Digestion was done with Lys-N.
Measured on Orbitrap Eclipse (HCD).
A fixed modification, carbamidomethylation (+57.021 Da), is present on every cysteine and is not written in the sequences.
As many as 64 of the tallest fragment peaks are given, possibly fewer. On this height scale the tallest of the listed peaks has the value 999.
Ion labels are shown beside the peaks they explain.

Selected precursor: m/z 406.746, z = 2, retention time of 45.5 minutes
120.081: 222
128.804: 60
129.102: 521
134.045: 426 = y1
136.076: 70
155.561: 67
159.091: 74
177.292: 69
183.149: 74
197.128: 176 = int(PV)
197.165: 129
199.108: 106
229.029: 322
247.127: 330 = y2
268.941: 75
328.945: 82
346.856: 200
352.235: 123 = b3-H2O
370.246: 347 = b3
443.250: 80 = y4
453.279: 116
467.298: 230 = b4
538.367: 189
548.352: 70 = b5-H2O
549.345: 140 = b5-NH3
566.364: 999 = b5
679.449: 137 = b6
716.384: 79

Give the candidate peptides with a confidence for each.
KQLPVLD
ID confidence: 0.98

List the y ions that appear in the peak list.
y1, y2 and y4.